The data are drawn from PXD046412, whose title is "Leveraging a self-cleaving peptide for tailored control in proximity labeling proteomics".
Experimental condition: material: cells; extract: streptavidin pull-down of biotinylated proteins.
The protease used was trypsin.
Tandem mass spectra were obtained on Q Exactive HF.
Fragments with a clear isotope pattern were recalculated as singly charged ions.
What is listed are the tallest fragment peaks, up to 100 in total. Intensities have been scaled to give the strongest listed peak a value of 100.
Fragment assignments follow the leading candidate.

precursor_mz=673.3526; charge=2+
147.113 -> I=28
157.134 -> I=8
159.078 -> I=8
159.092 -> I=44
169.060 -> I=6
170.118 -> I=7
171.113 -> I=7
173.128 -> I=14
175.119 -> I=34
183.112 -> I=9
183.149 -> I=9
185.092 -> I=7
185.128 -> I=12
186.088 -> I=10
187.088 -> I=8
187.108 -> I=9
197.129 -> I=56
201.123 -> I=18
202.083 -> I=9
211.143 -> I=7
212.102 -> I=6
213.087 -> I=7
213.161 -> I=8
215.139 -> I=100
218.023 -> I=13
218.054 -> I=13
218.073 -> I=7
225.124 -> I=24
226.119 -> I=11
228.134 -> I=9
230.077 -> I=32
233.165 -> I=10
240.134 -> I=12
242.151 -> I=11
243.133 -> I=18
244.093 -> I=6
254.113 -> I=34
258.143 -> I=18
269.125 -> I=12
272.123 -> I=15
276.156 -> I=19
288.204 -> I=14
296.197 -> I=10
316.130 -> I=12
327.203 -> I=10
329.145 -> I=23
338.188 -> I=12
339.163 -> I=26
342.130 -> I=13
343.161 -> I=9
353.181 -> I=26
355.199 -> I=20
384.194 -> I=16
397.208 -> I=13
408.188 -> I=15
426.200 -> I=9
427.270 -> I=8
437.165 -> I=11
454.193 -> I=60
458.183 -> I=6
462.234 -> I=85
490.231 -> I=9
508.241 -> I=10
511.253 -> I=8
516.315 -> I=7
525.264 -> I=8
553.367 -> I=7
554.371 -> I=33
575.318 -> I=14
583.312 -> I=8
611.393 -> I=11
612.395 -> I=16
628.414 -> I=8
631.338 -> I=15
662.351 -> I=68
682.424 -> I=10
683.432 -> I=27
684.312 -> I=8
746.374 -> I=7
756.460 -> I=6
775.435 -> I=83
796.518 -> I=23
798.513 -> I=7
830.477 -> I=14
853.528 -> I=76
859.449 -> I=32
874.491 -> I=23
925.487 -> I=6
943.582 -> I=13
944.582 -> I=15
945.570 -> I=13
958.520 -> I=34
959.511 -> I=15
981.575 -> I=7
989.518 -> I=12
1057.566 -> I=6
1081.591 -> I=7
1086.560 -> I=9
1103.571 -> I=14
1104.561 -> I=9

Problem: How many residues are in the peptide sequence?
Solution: It has 11 residues.

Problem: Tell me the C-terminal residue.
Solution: It is lysine (K).

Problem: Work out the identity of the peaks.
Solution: 147.11 = y1+ | 159.09 = imm(W) | 215.14 = a2+ | 225.12 = b2-H2O+ | 243.13 = b2+ | 258.14 = y2-H2O+ | 276.16 = y2+ | 329.15 = int. NDV | 339.16 = b3-H2O+ | 343.16 = int. LND | 454.19 = b4-H2O+ | 462.23 = y3+ | 575.32 = y4+ | 662.35 = y5+ | 775.44 = y6+ | 1103.57 = y9+

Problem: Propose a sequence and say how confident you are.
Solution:
1. ELNDVISIWEK (confident, 99%)

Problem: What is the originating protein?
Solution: Golgin subfamily A member 4 (GOLGA4, Q13439), residues 1039 to 1049.

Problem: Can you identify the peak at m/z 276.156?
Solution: At m/z 276.156: y2+, corresponding to the last 2 residues (EK), charge 1+.